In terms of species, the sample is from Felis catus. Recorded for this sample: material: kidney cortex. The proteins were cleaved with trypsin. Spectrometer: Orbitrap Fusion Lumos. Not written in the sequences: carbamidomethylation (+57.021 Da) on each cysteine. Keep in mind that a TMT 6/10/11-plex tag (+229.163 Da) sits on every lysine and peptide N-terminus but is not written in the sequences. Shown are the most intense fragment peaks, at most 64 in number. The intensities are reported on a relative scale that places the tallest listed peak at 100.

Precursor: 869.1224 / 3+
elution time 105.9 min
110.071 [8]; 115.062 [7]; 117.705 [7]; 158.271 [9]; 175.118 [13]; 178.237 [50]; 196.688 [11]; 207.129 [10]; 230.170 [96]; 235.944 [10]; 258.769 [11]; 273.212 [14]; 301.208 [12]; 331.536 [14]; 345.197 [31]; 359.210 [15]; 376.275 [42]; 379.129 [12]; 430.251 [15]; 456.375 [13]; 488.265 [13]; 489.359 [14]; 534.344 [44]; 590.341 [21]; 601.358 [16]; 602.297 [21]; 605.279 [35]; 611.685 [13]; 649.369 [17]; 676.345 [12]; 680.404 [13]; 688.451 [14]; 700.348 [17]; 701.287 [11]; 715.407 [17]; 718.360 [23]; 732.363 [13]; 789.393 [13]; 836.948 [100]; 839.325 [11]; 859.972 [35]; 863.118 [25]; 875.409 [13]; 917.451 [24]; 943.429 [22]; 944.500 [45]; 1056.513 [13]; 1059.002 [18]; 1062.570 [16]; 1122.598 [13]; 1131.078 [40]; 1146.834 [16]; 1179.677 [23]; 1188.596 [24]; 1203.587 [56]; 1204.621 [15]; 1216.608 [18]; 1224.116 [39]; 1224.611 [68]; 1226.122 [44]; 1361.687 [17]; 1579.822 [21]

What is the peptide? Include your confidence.
DMEIAQTQEEVREEAQLK (prob. 99%)

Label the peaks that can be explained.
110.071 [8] unassigned; 115.062 [7] unassigned; 117.705 [7] unassigned; 158.271 [9] unassigned; 175.118 [13] unassigned; 178.237 [50] unassigned; 196.688 [11] unassigned; 207.129 [10] unassigned; 230.170 [96] intact tag; 235.944 [10] unassigned; 258.769 [11] unassigned; 273.212 [14] unassigned; 301.208 [12] unassigned; 331.536 [14] unassigned; 345.197 [31] b1+; 359.210 [15] unassigned; 376.275 [42] y1+; 379.129 [12] unassigned; 430.251 [15] unassigned; 456.375 [13] unassigned; 488.265 [13] unassigned; 489.359 [14] y2+; 534.344 [44] unassigned; 590.341 [21] unassigned; 601.358 [16] y8++; 602.297 [21] unassigned; 605.279 [35] b3+; 611.685 [13] unassigned; 649.369 [17] unassigned; 676.345 [12] unassigned; 680.404 [13] unassigned; 688.451 [14] y4+; 700.348 [17] b4-H2O+; 701.287 [11] unassigned; 715.407 [17] unassigned; 718.360 [23] b4+; 732.363 [13] unassigned; 789.393 [13] b5+; 836.948 [100] unassigned; 839.325 [11] unassigned; 859.972 [35] unassigned; 863.118 [25] precursor-H2O+++; 875.409 [13] unassigned; 917.451 [24] b6+; 943.429 [22] unassigned; 944.500 [45] y14++; 1056.513 [13] unassigned; 1059.002 [18] b16++; 1062.570 [16] unassigned; 1122.598 [13] unassigned; 1131.078 [40] y17++; 1146.834 [16] unassigned; 1179.677 [23] unassigned; 1188.596 [24] unassigned; 1203.587 [56] unassigned; 1204.621 [15] unassigned; 1216.608 [18] unassigned; 1224.116 [39] unassigned; 1224.611 [68] unassigned; 1226.122 [44] unassigned; 1361.687 [17] unassigned; 1579.822 [21] unassigned